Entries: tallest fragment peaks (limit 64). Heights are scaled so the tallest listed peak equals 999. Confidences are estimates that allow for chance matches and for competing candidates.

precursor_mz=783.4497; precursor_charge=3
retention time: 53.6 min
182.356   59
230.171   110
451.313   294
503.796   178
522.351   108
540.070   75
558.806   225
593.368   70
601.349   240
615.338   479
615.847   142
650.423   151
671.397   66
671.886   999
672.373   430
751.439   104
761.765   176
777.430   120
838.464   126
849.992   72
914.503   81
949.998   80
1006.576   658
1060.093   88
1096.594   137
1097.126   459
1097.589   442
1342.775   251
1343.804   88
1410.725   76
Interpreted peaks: 451.31 is y1 | 503.80 is y8++ | 522.35 is y2 | 558.81 is b8++ | 615.34 is b9++ | 650.42 is y4 | 671.89 is b10++ | 672.37 is b4-H2O | 849.99 is b14++ | 1006.58 is y8 | 1342.78 is b10
Ranked matches:
1) [+304.2071]-DGRGALQNIIPASTGAAK[+304.2071]: very likely
Molecular formula: C89[13C]14H176N26[15N]4O31
Precursor error: -8.3 ppm
Intensity explained: 58%
Bonds covered: 6 of 17
Precursor neutral mass: 2347.327 Da
Order not fixed by the main ion series: D1-N8, P11-T14, G15-A16

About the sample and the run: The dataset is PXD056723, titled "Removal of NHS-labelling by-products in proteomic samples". Species listed for the study: Homo sapiens and Bos taurus. Sample details: strain: Expi293; material: cell line tryptic peptides; treatment: Tris quench. Protease: trypsin. The peptide ions were fragmented by HCD; the mass spectrometer was Orbitrap Ascend.